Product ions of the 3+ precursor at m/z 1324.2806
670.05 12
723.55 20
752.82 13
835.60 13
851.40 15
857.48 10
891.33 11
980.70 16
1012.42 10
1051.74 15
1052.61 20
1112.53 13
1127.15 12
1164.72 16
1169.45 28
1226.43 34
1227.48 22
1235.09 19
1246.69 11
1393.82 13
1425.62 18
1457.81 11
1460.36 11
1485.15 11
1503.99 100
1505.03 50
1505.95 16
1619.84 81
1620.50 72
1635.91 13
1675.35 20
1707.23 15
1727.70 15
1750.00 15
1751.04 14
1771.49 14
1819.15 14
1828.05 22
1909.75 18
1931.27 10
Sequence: EADNTEK[+8.0142]QTVTSLMEIMYEDMPQNLAEQYEIYK[+8.0142] (90%)
Modifications: a heavy SILAC label on K7 and a heavy SILAC label on K33
Elemental formula: C158[13C]12H264N36[15N]4O62S3
Calculated mass: 3969.8181 Da
Explained intensity: 38%
Backbone bonds with an ion: 9 of 32
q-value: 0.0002
Protein: Pyruvate dehydrogenase E1 component subunit alpha (pdhA, P60089)
Location: 333-365
Taxon: Staphylococcus aureus
Order taken from the database: E1-L13, M14-E19, P22-N24, Y29-K33
Ions assigned:
670.05 12 ?
723.55 20 y5
752.82 13 y12++
835.60 13 ?
851.40 15 y6
857.48 10 ?
891.33 11 b16-H2O++
980.70 16 y7
1012.42 10 ?
1051.74 15 y8
1052.61 20 ?
1112.53 13 ?
1127.15 12 ?
1164.72 16 y9
1169.45 28 b20++
1226.43 34 ?
1227.48 22 ?
1235.09 19 ?
1246.69 11 ?
1393.82 13 ?
1425.62 18 b13
1457.81 11 ?
1460.36 11 ?
1485.15 11 ?
1503.99 100 y12
1505.03 50 y12 M+1
1505.95 16 ?
1619.84 81 ?
1620.50 72 ?
1635.91 13 ?
1675.35 20 ?
1707.23 15 ?
1727.70 15 ?
1750.00 15 y14
1751.04 14 y14 M+1
1771.49 14 ?
1819.15 14 ?
1828.05 22 ?
1909.75 18 ?
1931.27 10 ?

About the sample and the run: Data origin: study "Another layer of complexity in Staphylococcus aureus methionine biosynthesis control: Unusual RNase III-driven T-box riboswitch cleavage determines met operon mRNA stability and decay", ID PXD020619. Sample species: Staphylococcus aureus subsp. aureus str. Newman. Digestion enzyme: trypsin. The technique used to fragment the peptides was CID. Fragments were measured at unit resolution, so match them within 0.5 m/z.